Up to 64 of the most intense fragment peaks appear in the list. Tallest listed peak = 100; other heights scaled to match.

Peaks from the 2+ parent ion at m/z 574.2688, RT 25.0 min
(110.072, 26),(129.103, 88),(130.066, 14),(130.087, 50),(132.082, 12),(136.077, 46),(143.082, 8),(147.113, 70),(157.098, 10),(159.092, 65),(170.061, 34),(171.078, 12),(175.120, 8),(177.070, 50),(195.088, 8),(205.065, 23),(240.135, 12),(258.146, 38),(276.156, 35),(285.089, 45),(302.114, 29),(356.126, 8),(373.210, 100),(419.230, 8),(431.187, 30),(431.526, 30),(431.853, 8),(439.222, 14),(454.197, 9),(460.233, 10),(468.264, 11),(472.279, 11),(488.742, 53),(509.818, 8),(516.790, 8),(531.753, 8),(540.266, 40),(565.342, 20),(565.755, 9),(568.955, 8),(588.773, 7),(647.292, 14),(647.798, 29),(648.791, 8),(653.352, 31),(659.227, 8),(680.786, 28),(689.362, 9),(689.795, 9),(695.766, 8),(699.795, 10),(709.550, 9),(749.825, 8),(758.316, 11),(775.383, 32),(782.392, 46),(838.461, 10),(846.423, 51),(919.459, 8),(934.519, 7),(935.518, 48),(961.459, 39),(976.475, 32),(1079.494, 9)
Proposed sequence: WDASTDVPEK
Confidence in the match: 99%
PTMs: none | Intensity explained: 40% | Cleavages seen: 7 of 9 | Taxon: Homo sapiens | Precursor neutral mass: 1146.523 Da
Identified fragments: 373.210 -> y3+; 129.103 -> y1-H2O+; 147.113 -> y1+; 159.092 -> imm. W; 846.423 -> y8+; 130.087 -> y1-NH3+; 961.459 -> y9+; 258.146 -> y2-H2O+; 276.156 -> y2+; 775.383 -> y7+; 302.114 -> b2+; 472.279 -> y4+; 565.755 -> parent-NH3++

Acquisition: Sampled organism(s): Homo sapiens. Fragmented by HCD.